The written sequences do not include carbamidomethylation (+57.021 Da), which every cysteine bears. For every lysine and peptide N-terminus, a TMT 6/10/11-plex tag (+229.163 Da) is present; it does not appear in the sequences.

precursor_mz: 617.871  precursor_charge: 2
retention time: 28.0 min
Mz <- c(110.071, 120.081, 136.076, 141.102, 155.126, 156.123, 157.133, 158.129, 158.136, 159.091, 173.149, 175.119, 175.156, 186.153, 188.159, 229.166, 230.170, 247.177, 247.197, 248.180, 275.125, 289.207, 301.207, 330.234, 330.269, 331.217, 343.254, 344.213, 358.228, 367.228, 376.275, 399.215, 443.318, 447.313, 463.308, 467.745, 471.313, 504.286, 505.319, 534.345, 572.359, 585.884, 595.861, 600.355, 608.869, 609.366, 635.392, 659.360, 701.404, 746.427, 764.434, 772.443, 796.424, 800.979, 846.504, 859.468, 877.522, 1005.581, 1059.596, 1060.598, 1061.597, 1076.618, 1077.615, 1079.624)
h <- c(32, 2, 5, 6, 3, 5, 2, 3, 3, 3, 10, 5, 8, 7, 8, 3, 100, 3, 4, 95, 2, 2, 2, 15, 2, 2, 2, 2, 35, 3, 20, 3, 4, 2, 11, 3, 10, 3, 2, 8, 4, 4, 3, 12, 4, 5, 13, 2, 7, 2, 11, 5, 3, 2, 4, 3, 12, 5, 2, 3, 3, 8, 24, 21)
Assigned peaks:
- 376.28: y1 +K
- 463.31: y2 +S
- 534.35: y3 +A
- 635.39: y4 +T
- 764.43: y5 +E
- 877.52: y6 +L
- 358.23: b1 +Q
- 471.31: b2 +L
- 600.36: b3 +E
- 701.40: b4 +T
- 772.44: b5 +A
- 859.47: b6 +S
- 746.43: y5-H2O
- 330.23: a1
- 443.32: a2
- 572.36: a3
- 608.87: precursor-H2O 2+
- 609.37: precursor-NH3 2+
- 230.17: intact tag
Peptide matches:
1. QLETASK, 0.50
2. QIETASK, 0.50
Leucine and isoleucine cannot be told apart here.
Observed mass: 1233.727 Da

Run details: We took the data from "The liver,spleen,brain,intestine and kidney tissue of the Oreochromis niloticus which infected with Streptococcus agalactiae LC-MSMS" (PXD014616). Sample from Oreochromis niloticus niloticus. Conditions of this sample: fraction: 10. Protease used: trypsin. Fragmentation: HCD; instrument: Q Exactive.